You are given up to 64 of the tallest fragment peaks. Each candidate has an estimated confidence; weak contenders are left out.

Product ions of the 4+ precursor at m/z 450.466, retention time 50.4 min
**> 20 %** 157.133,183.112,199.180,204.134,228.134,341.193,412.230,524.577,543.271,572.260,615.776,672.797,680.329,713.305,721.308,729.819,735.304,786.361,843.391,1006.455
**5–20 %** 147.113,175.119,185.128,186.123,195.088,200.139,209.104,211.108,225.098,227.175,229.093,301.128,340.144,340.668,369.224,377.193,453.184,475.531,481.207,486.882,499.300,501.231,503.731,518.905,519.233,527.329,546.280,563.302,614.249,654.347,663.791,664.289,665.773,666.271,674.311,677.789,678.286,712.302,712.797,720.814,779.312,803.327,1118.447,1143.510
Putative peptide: [Carbamyl]-ALLNNSHYYHMAHGK (confident, 99%)
Molecular formula: C79H115N25O22S | Calculated mass: 1797.8369 Da | Protein: Dihydrolipoyl dehydrogenase, mitochondrial (DLD, P09622) | Protein positions: 90-104 | Organism: Homo sapiens
What each peak is:
147.11  y1
186.12  y2-H2O
195.09  int(HG)
199.18  int(LL-CO)
200.14  a2
204.13  y2
209.10  int(AH)
225.10  int(SH)
227.18  int(LL)
228.13  b2
229.09  int(NN)
301.13  int(HY)
340.14  int(HMA)
340.67  y6²⁺
341.19  y3
412.23  y4
453.18  int(NNSH)
503.73  y8²⁺
524.58  y13³⁺
543.27  y5
572.26  y9²⁺
615.78  y10²⁺
663.79  y11-H2O²⁺
664.29  y11-NH3²⁺
672.80  y11²⁺
680.33  y6
786.36  y13²⁺
843.39  y7
1006.46  y8
1143.51  y9

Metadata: Sample organism: Homo sapiens. Protease: trypsin. Ions fragmented via HCD.